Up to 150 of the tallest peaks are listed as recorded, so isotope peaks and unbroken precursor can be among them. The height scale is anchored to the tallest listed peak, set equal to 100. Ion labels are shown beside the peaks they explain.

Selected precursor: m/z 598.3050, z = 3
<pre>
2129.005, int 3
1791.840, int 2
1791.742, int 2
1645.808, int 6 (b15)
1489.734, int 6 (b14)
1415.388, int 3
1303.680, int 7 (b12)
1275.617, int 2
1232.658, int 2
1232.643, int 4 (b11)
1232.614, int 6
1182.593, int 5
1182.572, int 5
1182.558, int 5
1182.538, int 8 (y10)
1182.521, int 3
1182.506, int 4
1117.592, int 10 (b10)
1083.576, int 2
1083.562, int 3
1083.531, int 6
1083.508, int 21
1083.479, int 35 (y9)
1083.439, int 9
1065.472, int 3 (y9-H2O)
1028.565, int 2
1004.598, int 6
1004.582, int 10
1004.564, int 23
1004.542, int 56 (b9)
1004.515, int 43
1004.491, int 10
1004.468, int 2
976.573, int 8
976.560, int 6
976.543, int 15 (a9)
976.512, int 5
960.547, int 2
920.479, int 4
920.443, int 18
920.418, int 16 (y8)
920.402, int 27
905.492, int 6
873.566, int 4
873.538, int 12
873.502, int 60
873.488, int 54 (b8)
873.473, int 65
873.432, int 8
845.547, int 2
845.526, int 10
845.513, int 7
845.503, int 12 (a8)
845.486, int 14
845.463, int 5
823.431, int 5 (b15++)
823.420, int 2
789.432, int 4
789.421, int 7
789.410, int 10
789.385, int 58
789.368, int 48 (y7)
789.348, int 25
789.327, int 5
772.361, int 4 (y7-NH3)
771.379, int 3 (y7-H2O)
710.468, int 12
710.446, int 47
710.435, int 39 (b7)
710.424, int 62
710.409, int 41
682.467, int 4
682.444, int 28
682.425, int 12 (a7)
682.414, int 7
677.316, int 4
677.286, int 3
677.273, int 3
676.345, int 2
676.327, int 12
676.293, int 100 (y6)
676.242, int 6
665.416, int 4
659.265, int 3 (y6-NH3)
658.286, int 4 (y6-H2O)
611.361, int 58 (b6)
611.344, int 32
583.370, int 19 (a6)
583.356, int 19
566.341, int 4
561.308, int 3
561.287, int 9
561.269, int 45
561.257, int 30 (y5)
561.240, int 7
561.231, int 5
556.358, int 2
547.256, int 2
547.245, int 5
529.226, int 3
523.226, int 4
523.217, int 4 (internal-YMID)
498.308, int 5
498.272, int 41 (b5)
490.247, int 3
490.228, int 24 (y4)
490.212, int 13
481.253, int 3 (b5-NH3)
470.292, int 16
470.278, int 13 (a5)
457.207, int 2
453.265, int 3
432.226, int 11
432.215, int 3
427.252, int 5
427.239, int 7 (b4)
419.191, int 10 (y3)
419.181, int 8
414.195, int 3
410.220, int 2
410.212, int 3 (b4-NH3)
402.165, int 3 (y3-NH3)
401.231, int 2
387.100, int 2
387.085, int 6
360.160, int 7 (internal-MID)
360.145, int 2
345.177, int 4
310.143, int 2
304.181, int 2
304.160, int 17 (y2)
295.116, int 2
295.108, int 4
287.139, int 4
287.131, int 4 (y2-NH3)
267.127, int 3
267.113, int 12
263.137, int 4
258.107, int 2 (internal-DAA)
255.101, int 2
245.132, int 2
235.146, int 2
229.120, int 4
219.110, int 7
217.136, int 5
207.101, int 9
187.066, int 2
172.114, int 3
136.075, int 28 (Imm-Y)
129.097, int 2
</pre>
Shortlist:
* RGVNAIVYMIDAADRE, very strong
Modifications: none; Formula: C76H125N23O25S; Monoisotopic mass: 1791.8938 Da; Precursor mass error: -0.3 ppm; Cleavages seen: 12 of 15; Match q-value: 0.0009; Protein match: ADP-ribosylation factor-like protein 8B (ARL8B, Q9NVJ2); Location: 87-102; Taxon: Homo sapiens

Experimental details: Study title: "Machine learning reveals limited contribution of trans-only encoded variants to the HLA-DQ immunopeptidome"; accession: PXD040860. The origin of the sample is Homo sapiens. Recorded for this sample: run type: fraction series; strain: IHW09013; material: HLA-homozygous B lymphoblastoid cells; medium: RPMI with 15% fetal bovine serum and sodium pyruvate; extract: HLA-DQ-bound peptides (SPVL3 antibody affinity eluate); fraction: RP-HPLC fraction 26. Measurement was carried out with no protease digestion. Which instrument? TripleTOF 5600.